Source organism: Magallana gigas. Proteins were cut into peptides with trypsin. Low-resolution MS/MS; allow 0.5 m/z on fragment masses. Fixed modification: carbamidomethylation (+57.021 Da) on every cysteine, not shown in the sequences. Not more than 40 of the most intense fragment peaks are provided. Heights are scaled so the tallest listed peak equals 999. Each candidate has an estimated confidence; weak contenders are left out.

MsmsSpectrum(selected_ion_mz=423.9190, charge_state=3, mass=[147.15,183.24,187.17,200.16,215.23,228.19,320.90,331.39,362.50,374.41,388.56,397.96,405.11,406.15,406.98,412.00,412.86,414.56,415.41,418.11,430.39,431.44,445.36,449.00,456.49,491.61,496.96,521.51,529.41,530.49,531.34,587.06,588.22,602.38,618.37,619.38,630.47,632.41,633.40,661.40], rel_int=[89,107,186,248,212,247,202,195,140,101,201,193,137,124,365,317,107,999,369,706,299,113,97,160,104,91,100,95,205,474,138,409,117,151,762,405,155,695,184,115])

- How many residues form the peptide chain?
  Length: 12 residues.

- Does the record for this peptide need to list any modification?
  No.

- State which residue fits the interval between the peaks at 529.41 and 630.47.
  A gap of 101.06 fits threonine (T), residue mass 101.05.

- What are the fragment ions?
  418.11,parent-H2O³⁺
530.49,y10²⁺
587.06,y11²⁺
412.00,b8-H2O²⁺
430.39,y4
529.41,y5
320.90,b6²⁺
331.39,y3
630.47,y6
431.44,y4 isotope
183.24,a2
496.96,b10-H2O²⁺
147.15,y1

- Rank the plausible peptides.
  {"PIKEGDTVVAIK": "99%"}

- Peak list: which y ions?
  y1, y3, y4, y5, y6, y10 and y11.

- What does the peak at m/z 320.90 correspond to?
  m/z: 320.90 | Ion: b6²⁺ | Description: the first 6 residues (PIKEGD), charge 2+

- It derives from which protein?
  non-specific serine/threonine protein kinase (A0A8W8LQI9), residues 297 to 308 (not unique: other genes encoding it, 1).